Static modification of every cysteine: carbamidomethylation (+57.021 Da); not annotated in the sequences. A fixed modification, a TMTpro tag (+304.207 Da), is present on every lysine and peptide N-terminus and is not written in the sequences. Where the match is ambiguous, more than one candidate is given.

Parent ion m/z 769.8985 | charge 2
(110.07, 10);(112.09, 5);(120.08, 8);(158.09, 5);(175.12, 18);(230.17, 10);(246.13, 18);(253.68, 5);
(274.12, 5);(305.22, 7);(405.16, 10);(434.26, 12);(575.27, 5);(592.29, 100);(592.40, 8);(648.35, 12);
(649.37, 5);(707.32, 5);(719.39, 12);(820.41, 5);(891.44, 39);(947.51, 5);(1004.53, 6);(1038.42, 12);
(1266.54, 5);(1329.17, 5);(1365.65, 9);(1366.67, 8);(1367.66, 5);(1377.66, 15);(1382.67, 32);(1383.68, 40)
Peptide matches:
#1 EVDALDGLCSR	99%
Formula: C57[13C]7H108N16[15N]2O23S | Calculated mass: 1537.7731 Da | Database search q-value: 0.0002 | Residues the ladder does not order: V2-D3, L8-S10
Peaks accounted for: 175.12: y1; 592.29: y5; 707.32: y6; 820.41: y7; 891.44: y8; 434.26: b1; 648.35: b3; 719.39: b4; 947.51: b6; 1004.53: b7; 158.09: y1-NH3; 405.16: y3-NH3; 575.27: y5-NH3; 246.13: LC-CO internal; 274.12: LC internal; 112.09: immonium R-NH3; 305.22: tag ion

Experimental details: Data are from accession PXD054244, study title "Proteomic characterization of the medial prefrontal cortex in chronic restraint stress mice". Sampled organism(s): Mus musculus. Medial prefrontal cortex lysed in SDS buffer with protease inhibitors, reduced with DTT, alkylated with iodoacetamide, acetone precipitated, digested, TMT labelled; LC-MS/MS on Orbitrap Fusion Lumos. Sample conditions: material: medial prefrontal cortex. Protease: trypsin. The spectra were recorded on Orbitrap Fusion Lumos.